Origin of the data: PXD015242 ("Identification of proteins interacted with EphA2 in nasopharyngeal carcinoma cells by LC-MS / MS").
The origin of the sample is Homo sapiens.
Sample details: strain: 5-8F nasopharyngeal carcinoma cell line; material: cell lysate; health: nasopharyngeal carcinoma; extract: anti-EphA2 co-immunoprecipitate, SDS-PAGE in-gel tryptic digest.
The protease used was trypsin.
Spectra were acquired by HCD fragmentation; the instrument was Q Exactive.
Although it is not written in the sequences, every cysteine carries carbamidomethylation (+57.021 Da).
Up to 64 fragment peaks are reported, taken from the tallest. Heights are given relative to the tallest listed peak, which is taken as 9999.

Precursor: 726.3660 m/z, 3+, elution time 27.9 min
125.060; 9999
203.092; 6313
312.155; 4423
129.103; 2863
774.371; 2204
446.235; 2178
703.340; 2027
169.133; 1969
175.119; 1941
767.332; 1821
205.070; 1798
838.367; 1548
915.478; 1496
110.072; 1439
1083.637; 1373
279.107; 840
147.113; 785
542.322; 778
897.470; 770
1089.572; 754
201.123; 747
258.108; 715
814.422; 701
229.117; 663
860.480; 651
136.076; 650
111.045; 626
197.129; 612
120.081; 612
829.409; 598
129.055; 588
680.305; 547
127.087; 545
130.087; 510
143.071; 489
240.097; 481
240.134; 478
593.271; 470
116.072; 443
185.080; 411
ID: GGLKIESETPVDLASSM[Oxidation]PSSR
Estimated probability: 90%
Monoisotopic mass: 2176.0682 Da
Precursor error: +3.7 ppm
Intensity explained: 27%
Backbone bonds with an ion: 8 of 20
Source protein: AF4/FMR2 family member 4 (AFF4, Q9UHB7)
Location: 580-600
Protein's organism: Homo sapiens
Neutral mass: 2176.076 Da
Fragment annotation:
mz,ion
175.12,y1
446.24,y4
593.27,y5
680.31,y6
703.34,y7-64
767.33,y7
774.37,y8-64
814.42,b8
838.37,y8
897.47,b9-18
915.48,b9